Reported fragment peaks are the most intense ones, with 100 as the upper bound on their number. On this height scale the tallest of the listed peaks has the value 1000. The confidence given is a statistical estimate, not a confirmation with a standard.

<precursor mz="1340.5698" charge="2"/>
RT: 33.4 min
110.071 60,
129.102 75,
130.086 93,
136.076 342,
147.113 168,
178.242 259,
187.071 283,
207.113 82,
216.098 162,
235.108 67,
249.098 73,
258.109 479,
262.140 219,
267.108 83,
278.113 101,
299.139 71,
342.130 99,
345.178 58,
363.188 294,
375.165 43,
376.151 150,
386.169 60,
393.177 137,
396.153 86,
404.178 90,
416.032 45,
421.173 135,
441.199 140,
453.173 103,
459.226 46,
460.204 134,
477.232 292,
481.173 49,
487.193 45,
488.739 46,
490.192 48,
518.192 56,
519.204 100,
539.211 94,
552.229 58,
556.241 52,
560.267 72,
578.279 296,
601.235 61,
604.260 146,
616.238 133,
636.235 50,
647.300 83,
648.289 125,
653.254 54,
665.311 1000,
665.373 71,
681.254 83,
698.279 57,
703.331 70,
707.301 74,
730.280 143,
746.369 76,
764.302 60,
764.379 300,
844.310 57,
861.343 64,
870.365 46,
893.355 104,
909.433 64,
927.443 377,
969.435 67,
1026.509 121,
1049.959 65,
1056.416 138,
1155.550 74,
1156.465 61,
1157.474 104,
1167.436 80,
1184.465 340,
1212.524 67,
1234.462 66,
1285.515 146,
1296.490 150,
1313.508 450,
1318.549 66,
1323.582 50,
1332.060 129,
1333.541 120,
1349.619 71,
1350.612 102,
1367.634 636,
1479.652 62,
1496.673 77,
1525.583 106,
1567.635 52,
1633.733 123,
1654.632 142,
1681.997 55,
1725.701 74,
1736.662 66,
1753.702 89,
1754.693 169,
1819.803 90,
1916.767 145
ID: GEAYYNYGEHEPDEVYVSTNTDK
Conf.: high
Next best: none
Modifications: none | Elemental formula: C117H162N28O45 | Theoretical neutral mass: 2679.1249 Da | Error: +0.1 ppm | Cleavages seen: 18 of 22 | Measured neutral mass: 2679.125 Da
Labelled peaks: 147.11: y1+; 262.14: y2+; 363.19: y3+; 477.23: y4+; 578.28: y5+; 665.31: y6+; 764.38: y7+; 927.44: y8+; 1026.51: y9+; 1155.55: y10+; 1367.63: y12+; 1496.67: y13+; 1633.73: y14+; 1819.80: y16+; 187.07: b2+; 258.11: b3+; 421.17: b4+; 698.28: b6+; 861.34: b7+; 1184.47: b10+; 1313.51: b11+; 1525.58: b13+; 1654.63: b14+; 1753.70: b15+; 1916.77: b16+; 129.10: y1-H2O+; 130.09: y1-NH3+; 345.18: y3-H2O+; 460.20: y4-NH3+; 560.27: y5-H2O+; 647.30: y6-H2O+; 648.29: y6-NH3+; 746.37: y7-H2O+; 909.43: y8-H2O+; 1349.62: y12-H2O+; 1350.61: y12-NH3+; 1479.65: y13-NH3+; 681.25: b6-NH3+; 844.31: b7-NH3+; 1167.44: b10-NH3+; 1296.49: b11-NH3+; 1736.66: b15-NH3+; 393.18: a4+; 1156.47: a10+; 1285.52: a11+; 1725.70: a15+; 1332.06: prec-NH3++; 207.11: internal-AY-CO; 216.10: internal-TN; 235.11: internal-AY; 249.10: internal-EH-H2O; 267.11: internal-EH; 278.11: internal-YN; 342.13: internal-EPD; 396.15: internal-EHE; 404.18: internal-STNT; 441.20: internal-PDEV; 453.17: internal-GEHE; 487.19: internal-YGEH; 604.26: internal-PDEVY; 703.33: internal-PDEVYV; 110.07: H immonium; 136.08: Y immonium; 1754.69: b15+ M+1

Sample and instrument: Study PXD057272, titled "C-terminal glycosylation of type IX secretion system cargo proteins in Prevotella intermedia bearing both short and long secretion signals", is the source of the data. The material is from Prevotella intermedia ATCC 25611 = DSM 20706. Sample details: strain: ATCC 25611; medium: brain-heart infusion and tryptic soy broth with hemin, vitamin K and cysteine; time: 24 h growth. Digestion: trypsin. Spectra were acquired on Orbitrap Fusion Lumos.